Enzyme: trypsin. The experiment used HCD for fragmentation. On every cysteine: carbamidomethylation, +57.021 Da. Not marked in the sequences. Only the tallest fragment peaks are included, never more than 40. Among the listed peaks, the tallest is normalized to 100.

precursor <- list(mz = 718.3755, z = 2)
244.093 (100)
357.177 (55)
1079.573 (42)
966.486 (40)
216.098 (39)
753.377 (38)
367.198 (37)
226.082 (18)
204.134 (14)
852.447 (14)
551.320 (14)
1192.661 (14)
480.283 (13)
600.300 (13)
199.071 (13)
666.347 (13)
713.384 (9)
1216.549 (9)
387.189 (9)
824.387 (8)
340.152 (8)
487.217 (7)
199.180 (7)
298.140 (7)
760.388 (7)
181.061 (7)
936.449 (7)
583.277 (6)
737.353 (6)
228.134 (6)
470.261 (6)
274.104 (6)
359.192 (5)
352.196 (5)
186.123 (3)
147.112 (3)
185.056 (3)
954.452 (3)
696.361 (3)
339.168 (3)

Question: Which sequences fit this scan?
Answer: NEILNVSDAIYGK
Probability correct: 99%
Competing matches: none

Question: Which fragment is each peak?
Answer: 244.093 [b2]; 357.177 [b3]; 1079.573 [y10]; 966.486 [y9]; 216.098 [a2]; 753.377 [y7]; 367.198 [y3]; 226.082 [b2-H2O]; 204.134 [y2]; 852.447 [y8]; 551.320 [y5]; 1192.661 [y11]; 480.283 [y4]; 666.347 [y6]; 387.189 [int(SDAI)]; 340.152 [b3-NH3]; 228.134 [int(LN)]; 470.261 [b4]; 274.104 [int(SDA)]; 186.123 [y2-H2O]; 147.112 [y1]; 339.168 [b3-H2O]

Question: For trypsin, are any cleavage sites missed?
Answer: It has none.